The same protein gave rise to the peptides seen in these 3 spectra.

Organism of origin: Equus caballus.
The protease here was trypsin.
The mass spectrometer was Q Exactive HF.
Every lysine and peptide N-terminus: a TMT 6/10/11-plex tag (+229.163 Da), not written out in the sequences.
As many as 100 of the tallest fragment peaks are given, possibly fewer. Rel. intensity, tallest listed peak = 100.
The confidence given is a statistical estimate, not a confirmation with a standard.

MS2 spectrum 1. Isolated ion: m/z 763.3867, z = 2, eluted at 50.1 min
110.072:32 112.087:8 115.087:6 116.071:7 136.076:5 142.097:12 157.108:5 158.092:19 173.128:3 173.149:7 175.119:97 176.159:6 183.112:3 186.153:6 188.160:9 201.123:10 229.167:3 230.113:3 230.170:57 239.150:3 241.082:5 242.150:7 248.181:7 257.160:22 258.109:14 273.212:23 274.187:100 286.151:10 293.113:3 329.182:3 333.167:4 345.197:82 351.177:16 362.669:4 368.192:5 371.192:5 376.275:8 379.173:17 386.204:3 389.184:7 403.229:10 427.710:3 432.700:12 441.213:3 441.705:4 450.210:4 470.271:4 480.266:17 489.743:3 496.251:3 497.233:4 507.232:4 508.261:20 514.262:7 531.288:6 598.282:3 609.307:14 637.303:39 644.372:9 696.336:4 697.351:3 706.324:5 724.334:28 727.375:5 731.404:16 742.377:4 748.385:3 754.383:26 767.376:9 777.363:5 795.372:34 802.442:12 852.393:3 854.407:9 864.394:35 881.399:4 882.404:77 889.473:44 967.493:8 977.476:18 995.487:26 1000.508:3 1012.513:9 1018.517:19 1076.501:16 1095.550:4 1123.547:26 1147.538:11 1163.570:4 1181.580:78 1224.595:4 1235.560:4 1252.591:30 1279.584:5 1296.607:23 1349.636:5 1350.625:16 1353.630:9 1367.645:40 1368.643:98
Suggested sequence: DYESASLQEVR (99%)
Peak labels: 112.087 imm. R-NH3; 136.076 imm. Y; 157.108 y1-H2O; 158.092 y1-NH3; 173.128 internal-SL-CO; 175.119 y1; 183.112 internal-SL-H2O; 201.123 internal-SL; 230.113 internal-QE-CO; 230.170 tag ion; 242.150 internal-LQ; 257.160 y2-NH3; 258.109 internal-QE; 274.187 y2; 293.113 internal-YE; 329.182 internal-SLQ; 345.197 b1; 371.192 internal-LQE; 386.204 y3-NH3; 403.229 y3; 480.266 a2; 508.261 b2; 514.262 y4-NH3; 531.288 y4; 609.307 a3; 637.303 b3; 644.372 y5; 696.336 a4; 706.324 b4-H2O; 724.334 b4; 731.404 y6; 754.383 parent-H2O(2+); 767.376 a5; 777.363 b5-H2O; 795.372 b5; 802.442 y7; 854.407 a6; 864.394 b6-H2O; 882.404 b6; 889.473 y8; 967.493 a7; 977.476 b7-H2O; 995.487 b7; 1000.508 y9-H2O; 1018.517 y9; 1095.550 a8; 1123.547 b8; 1163.570 y10-H2O; 1181.580 y10; 1224.595 a9; 1235.560 b9-NH3; 1252.591 b9

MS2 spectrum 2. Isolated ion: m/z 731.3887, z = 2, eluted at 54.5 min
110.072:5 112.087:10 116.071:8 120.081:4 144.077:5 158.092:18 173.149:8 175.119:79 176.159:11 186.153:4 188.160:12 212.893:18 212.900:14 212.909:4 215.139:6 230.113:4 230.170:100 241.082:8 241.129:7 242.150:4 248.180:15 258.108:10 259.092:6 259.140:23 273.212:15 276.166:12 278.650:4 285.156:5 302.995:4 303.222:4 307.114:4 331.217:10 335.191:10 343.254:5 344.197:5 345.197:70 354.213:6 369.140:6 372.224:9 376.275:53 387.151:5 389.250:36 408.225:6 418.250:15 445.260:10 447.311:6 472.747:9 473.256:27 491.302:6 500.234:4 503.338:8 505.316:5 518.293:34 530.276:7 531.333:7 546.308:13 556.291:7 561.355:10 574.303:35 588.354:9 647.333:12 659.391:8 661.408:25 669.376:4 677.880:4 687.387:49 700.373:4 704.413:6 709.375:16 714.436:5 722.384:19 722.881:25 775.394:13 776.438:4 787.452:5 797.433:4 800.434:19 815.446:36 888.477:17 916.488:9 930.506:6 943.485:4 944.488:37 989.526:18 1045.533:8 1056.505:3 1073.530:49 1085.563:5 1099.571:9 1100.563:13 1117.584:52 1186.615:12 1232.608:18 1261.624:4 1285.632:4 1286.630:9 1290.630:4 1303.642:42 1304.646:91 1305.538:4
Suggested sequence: DQTLQEELTR (99%)
Peak labels: 112.087 imm. R-NH3; 158.092 y1-NH3; 175.119 y1; 215.139 internal-TL; 230.113 internal-QT; 230.170 tag ion; 241.082 internal-EE-H2O; 242.150 internal-LQ; 258.108 internal-QE; 259.092 internal-EE; 259.140 y2-NH3; 276.166 y2; 345.197 b1; 369.140 internal-QEE-H2O; 372.224 y3-NH3; 387.151 internal-QEE; 389.250 y3; 445.260 a2; 473.256 b2; 500.234 internal-LQEE; 518.293 y4; 546.308 a3; 556.291 b3-H2O; 574.303 b3; 647.333 y5; 659.391 a4; 669.376 b4-H2O; 687.387 b4; 722.384 parent-H2O(2+); 722.881 parent-NH3(2+); 775.394 y6; 787.452 a5; 797.433 b5-H2O; 815.446 b5; 888.477 y7; 916.488 a6; 944.488 b6; 989.526 y8; 1045.533 a7; 1056.505 b7-NH3; 1073.530 b7; 1099.571 y9-H2O; 1100.563 y9-NH3; 1117.584 y9; 1186.615 b8

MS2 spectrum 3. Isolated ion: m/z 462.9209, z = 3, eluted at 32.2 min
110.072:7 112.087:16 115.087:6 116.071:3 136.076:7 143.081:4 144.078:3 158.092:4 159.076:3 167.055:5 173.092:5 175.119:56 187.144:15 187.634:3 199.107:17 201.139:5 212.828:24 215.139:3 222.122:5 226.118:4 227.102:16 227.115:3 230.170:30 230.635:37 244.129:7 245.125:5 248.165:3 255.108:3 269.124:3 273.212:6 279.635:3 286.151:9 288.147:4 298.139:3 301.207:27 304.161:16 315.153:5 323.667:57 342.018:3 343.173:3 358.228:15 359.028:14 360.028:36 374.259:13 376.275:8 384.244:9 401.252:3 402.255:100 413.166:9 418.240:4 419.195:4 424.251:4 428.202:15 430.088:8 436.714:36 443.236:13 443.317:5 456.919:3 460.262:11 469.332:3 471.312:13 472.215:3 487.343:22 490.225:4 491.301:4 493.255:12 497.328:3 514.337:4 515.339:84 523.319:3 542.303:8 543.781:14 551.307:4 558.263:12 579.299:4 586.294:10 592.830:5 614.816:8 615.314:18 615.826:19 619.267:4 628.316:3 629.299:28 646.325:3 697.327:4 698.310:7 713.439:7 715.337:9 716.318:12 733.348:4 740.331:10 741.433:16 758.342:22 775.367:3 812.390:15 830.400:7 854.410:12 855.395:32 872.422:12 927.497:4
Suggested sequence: ATLPEADRER (99%)
Peak labels: 112.087 imm. R-NH3; 158.092 y1-NH3; 175.119 y1; 187.144 internal-TL-CO; 199.107 internal-PE-CO; 215.139 internal-TL; 222.122 y3-NH3(2+); 227.102 internal-PE; 230.170 tag ion; 230.635 y3(2+); 273.212 a1; 279.635 y4-NH3(2+); 286.151 y2-H2O; 288.147 y4(2+); 298.139 internal-PEA; 301.207 b1; 304.161 y2; 315.153 y5-NH3(2+); 323.667 y5(2+); 343.173 internal-ADR; 374.259 a2; 384.244 b2-H2O; 402.255 b2; 413.166 internal-PEAD; 428.202 y7-NH3(2+); 436.714 y7(2+); 443.236 y3-NH3; 456.919 parent-H2O(3+); 460.262 y3; 472.215 internal-EADR; 487.343 a3; 493.255 y8(2+); 497.328 b3-H2O; 515.339 b3; 542.303 b8(2+); 543.781 y9(2+); 558.263 y4-NH3; 628.316 y5-H2O; 629.299 y5-NH3; 646.325 y5; 698.310 internal-PEADRE; 713.439 a5; 741.433 b5; 758.342 y6-NH3; 775.367 y6; 854.410 y7-H2O; 855.395 y7-NH3; 872.422 y7; 927.497 b7

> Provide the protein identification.
Actinin alpha 3 (ACTN3, E7D103).

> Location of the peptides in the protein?
DYESASLQEVR (436-446), ATLPEADRER (571-580), DQTLQEELTR (630-639).

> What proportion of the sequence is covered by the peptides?
Coverage = 31/902 residues = 3%.